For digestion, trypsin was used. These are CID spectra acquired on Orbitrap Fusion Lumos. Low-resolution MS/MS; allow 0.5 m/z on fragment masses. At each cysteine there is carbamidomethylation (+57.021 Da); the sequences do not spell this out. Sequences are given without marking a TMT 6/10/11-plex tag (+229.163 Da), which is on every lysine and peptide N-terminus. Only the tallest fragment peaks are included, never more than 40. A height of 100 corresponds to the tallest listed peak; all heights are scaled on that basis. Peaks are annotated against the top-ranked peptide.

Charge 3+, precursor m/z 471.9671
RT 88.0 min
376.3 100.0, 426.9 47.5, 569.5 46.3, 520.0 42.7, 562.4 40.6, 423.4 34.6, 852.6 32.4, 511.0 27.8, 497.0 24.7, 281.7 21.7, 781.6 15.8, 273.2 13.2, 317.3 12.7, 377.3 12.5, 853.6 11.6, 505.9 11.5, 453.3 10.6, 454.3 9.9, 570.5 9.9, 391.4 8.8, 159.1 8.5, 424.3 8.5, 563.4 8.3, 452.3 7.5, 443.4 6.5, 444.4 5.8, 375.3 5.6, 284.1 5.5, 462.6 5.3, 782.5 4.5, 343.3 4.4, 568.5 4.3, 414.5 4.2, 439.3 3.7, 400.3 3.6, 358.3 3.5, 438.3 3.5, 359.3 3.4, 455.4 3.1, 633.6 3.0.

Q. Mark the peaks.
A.
- imm. W, 159.1
- y2(2+), 281.7
- y3(2+), 317.3
- b1, 343.3
- y1-H2O, 358.3
- y1, 376.3
- y1 M+1, 377.3
- b5(2+), 391.4
- y5-H2O(2+), 414.5
- y5(2+), 423.4
- b6(2+), 426.9
- b2-H2O, 438.3
- b7-H2O(2+), 511.0
- b7(2+), 520.0
- y2, 562.4
- y2 M+1, 563.4
- b3, 569.5
- b3 M+1, 570.5
- y3, 633.6
- b5, 781.6
- b5 M+1, 782.5
- b6, 852.6
- b6 M+1, 853.6

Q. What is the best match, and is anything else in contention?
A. LLLPDAWK [confident]

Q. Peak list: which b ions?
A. b1, b3, b5, b6 and b7.

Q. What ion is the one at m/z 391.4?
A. Assignment for m/z 391.4: b5(2+), i.e. the first 5 residues (LLLPD), charge 2+.

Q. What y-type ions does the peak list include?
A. y1, y2, y3 and y5.